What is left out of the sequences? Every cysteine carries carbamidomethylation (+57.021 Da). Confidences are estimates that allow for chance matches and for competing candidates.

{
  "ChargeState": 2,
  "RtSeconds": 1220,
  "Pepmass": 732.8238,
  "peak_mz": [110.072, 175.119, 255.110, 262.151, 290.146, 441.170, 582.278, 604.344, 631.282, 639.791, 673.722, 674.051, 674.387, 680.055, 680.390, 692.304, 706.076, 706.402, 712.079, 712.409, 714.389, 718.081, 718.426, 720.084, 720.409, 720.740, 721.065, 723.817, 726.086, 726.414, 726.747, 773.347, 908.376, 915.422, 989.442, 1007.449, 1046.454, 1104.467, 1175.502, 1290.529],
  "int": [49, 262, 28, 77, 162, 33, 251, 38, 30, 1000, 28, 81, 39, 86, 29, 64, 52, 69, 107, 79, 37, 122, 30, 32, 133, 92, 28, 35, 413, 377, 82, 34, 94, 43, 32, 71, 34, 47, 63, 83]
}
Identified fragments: 175.119 y1, 290.146 y2, 441.170 b4-NH3, 582.278 y10^2+, 631.282 y11-NH3^2+, 639.791 y11^2+, 692.304 y6, 723.817 p-H2O^2+, 773.347 b7, 908.376 y8, 915.422 b9, 989.442 y9-H2O, 1007.449 y9, 1046.454 b10, 1175.502 b11, 1290.529 b12
Best hit: ADDRVSEAAMEDR
Assignment confidence: near certain
PTMs: none
Formula: C56H93N19O25S
Calculated mass: 1463.6311 Da
Bond coverage: 9 of 12
Stretches of unproven order: A1-D2, S6-E7

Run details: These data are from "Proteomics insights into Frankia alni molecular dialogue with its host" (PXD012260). The material is from Frankia alni ACN14a. Digestion protease: trypsin. Which instrument? Q Exactive.